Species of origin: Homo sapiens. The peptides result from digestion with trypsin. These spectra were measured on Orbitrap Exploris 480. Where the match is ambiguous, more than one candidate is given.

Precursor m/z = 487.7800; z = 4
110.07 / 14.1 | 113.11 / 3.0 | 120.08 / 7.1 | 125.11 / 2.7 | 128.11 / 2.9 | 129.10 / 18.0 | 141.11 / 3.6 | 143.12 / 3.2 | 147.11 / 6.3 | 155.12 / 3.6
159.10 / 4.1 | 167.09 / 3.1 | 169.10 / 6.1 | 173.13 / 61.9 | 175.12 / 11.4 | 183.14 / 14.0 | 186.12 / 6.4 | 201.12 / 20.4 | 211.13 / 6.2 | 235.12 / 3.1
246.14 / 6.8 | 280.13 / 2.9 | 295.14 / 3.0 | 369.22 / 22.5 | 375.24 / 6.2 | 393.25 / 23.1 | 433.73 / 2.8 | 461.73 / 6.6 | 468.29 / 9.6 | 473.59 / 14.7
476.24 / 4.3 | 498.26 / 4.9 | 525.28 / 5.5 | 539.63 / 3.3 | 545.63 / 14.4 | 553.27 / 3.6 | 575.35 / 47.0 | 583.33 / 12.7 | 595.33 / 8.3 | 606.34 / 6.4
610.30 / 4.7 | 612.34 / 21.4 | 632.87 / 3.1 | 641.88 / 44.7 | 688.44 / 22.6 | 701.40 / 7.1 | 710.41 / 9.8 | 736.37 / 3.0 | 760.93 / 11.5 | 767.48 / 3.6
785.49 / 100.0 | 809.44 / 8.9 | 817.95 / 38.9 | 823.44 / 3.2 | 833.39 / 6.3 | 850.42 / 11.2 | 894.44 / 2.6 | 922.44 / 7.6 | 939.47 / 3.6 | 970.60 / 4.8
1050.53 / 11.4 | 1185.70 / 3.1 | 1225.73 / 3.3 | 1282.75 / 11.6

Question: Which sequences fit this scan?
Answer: LSINTHPSQK[+57.0215]PLSITVR, probability 0.90

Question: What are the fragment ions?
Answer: {"imm(H)": 110.07, "a2+": 173.13, "y1+": 175.12, "b2+": 201.12, "internal HP": 235.12, "y3+": 375.24, "y7++": 393.25, "y14+++": 545.63, "y5+": 575.35, "y15+++": 583.33, "y16+++": 612.34, "y11-H2O++": 632.87, "y11++": 641.88, "y6+": 688.44, "y12-H2O++": 701.40, "y12++": 710.41, "y13++": 760.93, "y7-H2O+": 767.48, "y7+": 785.49, "y14-NH3++": 809.44, "y14++": 817.95, "y8+": 970.60, "y10+": 1185.70, "y11+": 1282.75}

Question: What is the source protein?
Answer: Complement C3 (C3, P01024), residues 409 to 425.

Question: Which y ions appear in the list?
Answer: y1, y3, y5, y6, y7, y8, y10, y11, y12, y13, y14, y15 and y16.